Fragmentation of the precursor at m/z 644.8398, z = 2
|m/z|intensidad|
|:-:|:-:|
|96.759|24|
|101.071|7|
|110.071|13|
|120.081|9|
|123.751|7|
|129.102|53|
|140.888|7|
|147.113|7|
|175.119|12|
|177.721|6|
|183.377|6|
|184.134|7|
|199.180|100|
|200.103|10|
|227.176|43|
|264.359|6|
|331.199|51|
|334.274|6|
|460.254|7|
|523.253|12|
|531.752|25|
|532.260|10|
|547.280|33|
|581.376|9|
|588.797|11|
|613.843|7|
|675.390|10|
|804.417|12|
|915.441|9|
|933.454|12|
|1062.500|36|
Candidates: {"LIEEEKSEVGR": "almost certain"}
Mods: none
Calculated monoisotopic mass: 1287.6670 Da
Mass error: -1.5 ppm
Explained intensity: 55%
Bonds covered: 7 of 10
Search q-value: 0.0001
Order taken from the database: E8-G10
Peak identities: [(175.119, "y1"), (199.180, "a2"), (227.176, "b2"), (460.254, "y4"), (523.253, "y9-NH3(2+)"), (531.752, "y9(2+)"), (547.280, "y5"), (675.390, "y6"), (804.417, "y7"), (915.441, "y8-H2O"), (933.454, "y8"), (1062.500, "y9")]

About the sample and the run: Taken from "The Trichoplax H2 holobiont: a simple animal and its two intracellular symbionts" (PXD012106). Sample organism: Trichoplax sp. H2. The digesting enzyme was trypsin. Fragmentation by HCD; spectra measured on Q Exactive.